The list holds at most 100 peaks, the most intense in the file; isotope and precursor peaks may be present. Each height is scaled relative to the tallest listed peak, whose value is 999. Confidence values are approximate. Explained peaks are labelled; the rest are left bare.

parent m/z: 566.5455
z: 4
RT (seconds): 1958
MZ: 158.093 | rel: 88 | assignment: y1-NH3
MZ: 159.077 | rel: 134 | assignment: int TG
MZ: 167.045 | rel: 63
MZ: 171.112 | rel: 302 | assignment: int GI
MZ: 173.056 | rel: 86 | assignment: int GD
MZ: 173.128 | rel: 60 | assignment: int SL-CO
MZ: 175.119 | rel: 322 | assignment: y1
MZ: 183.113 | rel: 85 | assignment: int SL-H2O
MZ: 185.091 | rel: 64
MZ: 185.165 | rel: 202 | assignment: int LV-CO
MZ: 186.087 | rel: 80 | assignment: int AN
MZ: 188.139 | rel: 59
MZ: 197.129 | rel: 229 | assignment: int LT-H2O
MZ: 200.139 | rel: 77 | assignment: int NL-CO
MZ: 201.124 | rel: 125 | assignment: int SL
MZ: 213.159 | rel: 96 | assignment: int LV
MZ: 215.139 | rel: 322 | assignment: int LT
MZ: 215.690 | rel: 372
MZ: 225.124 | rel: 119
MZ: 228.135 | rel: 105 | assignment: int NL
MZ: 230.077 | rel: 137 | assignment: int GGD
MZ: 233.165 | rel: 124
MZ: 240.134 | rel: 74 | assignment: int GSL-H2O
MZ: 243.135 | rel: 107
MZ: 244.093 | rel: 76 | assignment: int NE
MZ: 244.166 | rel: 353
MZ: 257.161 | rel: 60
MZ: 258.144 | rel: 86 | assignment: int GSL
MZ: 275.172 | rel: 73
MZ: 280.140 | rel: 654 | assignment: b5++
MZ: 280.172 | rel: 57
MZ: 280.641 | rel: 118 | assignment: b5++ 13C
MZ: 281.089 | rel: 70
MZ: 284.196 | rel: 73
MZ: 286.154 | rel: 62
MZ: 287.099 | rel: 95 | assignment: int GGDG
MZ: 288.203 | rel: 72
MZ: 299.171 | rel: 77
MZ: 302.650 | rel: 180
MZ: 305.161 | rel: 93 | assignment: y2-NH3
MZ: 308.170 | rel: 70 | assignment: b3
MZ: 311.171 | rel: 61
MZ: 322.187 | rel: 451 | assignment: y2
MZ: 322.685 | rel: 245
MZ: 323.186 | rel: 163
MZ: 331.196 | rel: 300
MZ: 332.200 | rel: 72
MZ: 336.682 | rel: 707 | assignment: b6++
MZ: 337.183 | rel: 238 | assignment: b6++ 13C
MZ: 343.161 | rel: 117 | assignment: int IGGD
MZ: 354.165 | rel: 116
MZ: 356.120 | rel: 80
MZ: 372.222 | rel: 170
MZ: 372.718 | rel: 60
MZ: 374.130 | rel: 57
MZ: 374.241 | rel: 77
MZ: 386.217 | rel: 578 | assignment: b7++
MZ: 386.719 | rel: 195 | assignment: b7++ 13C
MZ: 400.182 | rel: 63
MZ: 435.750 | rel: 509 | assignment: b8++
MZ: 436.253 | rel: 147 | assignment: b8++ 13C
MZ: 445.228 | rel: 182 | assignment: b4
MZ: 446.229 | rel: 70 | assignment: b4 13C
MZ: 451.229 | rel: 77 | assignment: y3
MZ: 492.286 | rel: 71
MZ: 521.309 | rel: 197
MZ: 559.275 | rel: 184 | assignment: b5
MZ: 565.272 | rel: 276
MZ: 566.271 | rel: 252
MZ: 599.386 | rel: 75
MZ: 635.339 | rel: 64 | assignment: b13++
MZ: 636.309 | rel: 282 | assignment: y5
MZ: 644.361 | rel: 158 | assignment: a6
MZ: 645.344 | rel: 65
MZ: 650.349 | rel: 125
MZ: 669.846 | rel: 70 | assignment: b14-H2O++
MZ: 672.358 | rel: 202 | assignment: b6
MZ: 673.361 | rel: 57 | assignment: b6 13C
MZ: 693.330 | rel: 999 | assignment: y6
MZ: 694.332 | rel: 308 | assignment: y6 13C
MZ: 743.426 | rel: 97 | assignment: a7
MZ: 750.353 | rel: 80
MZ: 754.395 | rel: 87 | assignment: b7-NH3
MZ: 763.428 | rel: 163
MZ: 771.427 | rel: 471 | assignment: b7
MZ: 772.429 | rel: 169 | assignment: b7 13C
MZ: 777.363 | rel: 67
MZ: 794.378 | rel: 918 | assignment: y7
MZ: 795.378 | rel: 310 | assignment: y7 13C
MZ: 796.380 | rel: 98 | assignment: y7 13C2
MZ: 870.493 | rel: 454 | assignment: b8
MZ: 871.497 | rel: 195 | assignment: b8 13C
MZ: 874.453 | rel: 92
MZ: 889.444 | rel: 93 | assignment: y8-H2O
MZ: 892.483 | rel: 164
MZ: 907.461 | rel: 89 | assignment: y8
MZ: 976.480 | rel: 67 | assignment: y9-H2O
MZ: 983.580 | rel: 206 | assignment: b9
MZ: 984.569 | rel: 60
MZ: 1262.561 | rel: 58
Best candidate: HGIHNLVVIGGDGSLTGANEFR (very high, 99%)
Calculated monoisotopic mass: 2262.1505 Da; Precursor error: +1.0 ppm; Backbone bonds with an ion: 15 of 21; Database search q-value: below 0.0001; Protein match: ATP-dependent 6-phosphofructokinase (EmuJ_001128600, A0A068YG69); Order taken from the database: H1-I3, G10-G13, A18-N19

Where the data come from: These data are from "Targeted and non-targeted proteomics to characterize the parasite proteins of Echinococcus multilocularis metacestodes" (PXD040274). Organism: Echinococcus multilocularis. The sample: material: metacestode vesicle tissue; method: nanoLC C18, Q Exactive, data-dependent label-free. Proteins were subjected to digestion with trypsin. The technique used to fragment the peptides was HCD.